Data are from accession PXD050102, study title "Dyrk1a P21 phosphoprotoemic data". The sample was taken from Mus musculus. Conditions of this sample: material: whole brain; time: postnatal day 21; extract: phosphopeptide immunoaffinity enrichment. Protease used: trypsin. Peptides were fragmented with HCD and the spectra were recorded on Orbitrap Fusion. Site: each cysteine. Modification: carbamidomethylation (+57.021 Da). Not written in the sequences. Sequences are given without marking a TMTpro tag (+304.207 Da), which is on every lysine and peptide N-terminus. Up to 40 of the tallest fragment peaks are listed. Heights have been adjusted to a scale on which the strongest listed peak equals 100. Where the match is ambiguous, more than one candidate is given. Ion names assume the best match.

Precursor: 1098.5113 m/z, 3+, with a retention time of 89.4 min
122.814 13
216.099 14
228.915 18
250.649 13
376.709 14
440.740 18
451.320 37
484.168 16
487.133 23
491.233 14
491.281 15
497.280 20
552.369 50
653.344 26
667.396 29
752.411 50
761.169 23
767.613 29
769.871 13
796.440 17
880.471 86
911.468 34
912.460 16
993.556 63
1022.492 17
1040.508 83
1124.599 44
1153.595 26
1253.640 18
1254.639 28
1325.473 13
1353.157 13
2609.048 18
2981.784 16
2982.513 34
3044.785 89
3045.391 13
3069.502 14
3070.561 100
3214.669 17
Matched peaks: 451.320 -> y1; 552.369 -> y2; 667.396 -> y3; 796.440 -> y4; 911.468 -> y5; 1040.508 -> y6; 1153.595 -> y7; 1254.639 -> y8; 653.344 -> b4; 752.411 -> b5; 880.471 -> b6; 993.556 -> b7; 1124.599 -> b8; 1253.640 -> b9; 1022.492 -> y6-18; 216.099 -> internal TN
Plausible peptides:
1. SSSSVQLMESS[Phospho]ESTNTTIEDEDTK | 60%
2. SSSSVQLMES[Phospho]SESTNTTIEDEDTK | 30%
3. SSSSVQLMESSES[Phospho]TNTTIEDEDTK | 5%